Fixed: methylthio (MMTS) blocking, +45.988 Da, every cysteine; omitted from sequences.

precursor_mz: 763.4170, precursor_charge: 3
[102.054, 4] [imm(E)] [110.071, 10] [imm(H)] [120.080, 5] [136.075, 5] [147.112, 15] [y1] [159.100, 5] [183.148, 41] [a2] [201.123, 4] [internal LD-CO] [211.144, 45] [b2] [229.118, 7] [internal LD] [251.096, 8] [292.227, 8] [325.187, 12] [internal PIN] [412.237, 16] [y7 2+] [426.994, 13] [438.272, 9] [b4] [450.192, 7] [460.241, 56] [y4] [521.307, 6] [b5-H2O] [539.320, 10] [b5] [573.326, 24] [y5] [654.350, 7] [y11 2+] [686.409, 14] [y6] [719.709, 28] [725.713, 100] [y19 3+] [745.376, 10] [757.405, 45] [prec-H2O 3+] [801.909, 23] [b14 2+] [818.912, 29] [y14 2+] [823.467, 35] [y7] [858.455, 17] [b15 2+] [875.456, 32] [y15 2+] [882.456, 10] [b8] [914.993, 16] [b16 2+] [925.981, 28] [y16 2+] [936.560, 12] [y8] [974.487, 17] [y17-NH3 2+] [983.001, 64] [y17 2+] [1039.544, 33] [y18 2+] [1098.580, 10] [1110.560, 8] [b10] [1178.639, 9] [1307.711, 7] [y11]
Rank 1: LPINTLDDVENQIHILPSEK
Estimated confidence: 90%
Next best: none
Mods: none
Molecular formula: C101H166N26O34
Calculated mass: 2287.2060 Da
Mass error: +10.1 ppm
Intensity explained: 87%
Bonds covered: 15 of 19
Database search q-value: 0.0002
Source protein: KASH domain-containing protein (HPBE_LOCUS4197, A0A3P8AH06)
Protein positions: 541-560
Protein's organism: Heligmosomoides polygyrus
Specificity: one end was not made by the enzyme
Order not fixed by the main ion series: N11-Q12, P17-E19

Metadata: The sample under study is from Heligmosomoides polygyrus bakeri. L4 larvae collected 6 days post infection, cultured in vitro by sex; excretory-secretory proteins trypsin digested; LC-MS/MS on LTQ Orbitrap Elite (HCD); Mascot search against NCBInr Nematoda. Experimental condition: material: excretory-secretory products; time: L4 stage (6 days post infection). Protease used: trypsin. MS instrument: LTQ Orbitrap Elite.